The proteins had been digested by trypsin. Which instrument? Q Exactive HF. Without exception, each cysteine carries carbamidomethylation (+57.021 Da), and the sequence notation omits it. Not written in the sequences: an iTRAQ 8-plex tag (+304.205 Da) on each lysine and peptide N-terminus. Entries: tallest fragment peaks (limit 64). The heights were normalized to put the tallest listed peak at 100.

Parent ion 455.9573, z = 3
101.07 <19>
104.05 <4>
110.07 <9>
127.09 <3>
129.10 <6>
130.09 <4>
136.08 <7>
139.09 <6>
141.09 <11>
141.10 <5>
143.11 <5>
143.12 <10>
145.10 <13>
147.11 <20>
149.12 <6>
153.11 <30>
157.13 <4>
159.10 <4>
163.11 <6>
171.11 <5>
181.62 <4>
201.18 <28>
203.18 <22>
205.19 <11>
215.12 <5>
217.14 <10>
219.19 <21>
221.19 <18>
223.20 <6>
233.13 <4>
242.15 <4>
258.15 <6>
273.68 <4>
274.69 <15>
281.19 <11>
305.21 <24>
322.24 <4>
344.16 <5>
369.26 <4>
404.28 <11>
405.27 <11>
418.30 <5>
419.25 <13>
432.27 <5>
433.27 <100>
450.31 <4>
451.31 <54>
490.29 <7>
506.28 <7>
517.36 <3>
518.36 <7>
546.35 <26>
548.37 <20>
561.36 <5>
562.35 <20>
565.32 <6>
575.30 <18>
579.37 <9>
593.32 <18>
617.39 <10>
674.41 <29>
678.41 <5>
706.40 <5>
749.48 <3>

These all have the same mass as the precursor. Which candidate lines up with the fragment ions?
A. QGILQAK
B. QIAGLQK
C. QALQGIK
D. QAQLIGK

Answer: B
Looking at matched b and y ions, we get 3 for A, 7 for B, 4 for C and 2 for D.

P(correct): 99%
Marked peaks: 433.27 b1 | 451.31 y1 | 674.41 b4 | 546.35 b2 | 305.21 whole tag | 562.35 y2-NH3 | 101.07 immonium Q | 405.27 a1 | 617.39 b3 | 579.37 y2 | 518.36 a2 | 242.15 internal IAG | 749.48 y4